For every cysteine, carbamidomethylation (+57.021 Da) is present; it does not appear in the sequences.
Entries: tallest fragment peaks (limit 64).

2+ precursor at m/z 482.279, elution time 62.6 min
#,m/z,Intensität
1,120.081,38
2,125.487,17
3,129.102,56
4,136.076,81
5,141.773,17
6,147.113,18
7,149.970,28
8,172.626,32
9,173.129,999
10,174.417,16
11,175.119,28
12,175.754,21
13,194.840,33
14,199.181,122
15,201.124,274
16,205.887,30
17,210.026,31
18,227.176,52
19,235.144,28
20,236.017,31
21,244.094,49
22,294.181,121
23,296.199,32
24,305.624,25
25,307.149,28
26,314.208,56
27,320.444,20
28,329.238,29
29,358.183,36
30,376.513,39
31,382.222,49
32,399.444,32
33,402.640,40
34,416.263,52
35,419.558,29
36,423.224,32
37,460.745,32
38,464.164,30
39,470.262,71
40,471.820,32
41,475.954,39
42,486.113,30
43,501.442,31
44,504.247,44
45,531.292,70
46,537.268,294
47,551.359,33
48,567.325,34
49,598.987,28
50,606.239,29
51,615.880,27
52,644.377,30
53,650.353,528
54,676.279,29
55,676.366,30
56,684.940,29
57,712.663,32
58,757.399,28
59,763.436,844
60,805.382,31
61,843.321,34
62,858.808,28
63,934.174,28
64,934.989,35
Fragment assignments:
mz,ion
147.113,y1 +K
294.181,y2 +F
423.224,y3 +E
537.268,y4 +N
650.353,y5 +I
763.436,y6 +I
382.222,y6²⁺
201.124,b2 +SL
314.208,b3 +I
129.102,y1-H2O
296.199,b3-H2O
173.129,a2
199.181,int LI-CO
227.176,int LI
244.094,int NE
470.262,int IINE
504.247,int INEF
120.081,immonium F
Rank 1: SLIINEFK, 99%
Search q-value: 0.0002
Organism: Dehalococcoides mccartyi
Measured neutral mass: 962.543 Da
Order taken from the database: S1-L2

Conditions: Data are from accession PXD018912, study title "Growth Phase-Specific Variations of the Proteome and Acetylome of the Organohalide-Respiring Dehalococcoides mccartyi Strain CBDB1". This sample is of Dehalococcoides mccartyi CBDB1 origin. Sample conditions: strain: CBDB1; material: cells; medium: carbonate-buffered synthetic medium with acetate, hydrogen and 1,2,3-trichlorobenzene. Cleaved with trypsin.